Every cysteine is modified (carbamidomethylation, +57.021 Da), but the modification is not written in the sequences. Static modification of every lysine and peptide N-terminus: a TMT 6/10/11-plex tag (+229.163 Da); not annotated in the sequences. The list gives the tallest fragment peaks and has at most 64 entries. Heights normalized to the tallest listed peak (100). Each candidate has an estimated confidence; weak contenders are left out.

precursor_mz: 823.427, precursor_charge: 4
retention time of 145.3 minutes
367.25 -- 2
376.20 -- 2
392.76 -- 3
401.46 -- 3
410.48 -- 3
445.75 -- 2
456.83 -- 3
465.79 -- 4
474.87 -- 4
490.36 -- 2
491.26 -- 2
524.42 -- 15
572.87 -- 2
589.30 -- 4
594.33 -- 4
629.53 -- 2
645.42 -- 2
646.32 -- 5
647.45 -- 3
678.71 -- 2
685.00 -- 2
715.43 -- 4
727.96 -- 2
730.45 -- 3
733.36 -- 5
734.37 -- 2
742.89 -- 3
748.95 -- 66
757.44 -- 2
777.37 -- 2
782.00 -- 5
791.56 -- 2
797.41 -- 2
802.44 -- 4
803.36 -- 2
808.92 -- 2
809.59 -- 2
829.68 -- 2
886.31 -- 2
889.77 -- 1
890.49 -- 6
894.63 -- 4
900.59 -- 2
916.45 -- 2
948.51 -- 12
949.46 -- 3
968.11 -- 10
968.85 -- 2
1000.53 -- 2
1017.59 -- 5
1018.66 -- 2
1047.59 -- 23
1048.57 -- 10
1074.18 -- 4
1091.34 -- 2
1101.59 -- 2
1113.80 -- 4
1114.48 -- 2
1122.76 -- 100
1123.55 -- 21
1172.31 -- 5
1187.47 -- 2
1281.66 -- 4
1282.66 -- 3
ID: IFVGSSQVPIVFENTDLHSYVVM[Oxidation]NHGR (90%)
Formula: C145[13C]4H229N38[15N]O43S; Intensity explained: 67%; Backbone bonds with an ion: 9 of 26; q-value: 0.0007; Organism: Homo sapiens; Neutral mass: 3289.679 Da; Order not shown by the fragments: I1-V3, S6-Q7, F12-V21, V22-R27
Peak labels: 524.42 b8++, 589.30 b3+, 646.32 b4+, 647.45 b4+ isotope, 715.43 b5-H2O+, 733.36 b5+, 734.37 b5+ isotope, 748.95 y19+++, 802.44 b6-H2O+, 803.36 b6-H2O+ isotope, 948.51 b7+, 949.46 b7+ isotope, 968.11 y16++, 1017.59 y17++, 1047.59 b8+, 1048.57 b8+ isotope, 1074.18 y18++, 1122.76 y19++, 1281.66 b21++

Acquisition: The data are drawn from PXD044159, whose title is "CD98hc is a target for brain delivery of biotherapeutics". Source organism: Homo sapiens. The proteins underwent trypsin digestion. The mass spectrometer used was Orbitrap Fusion, with CID as the fragmentation method. Low-resolution MS/MS; allow 0.5 m/z on fragment masses.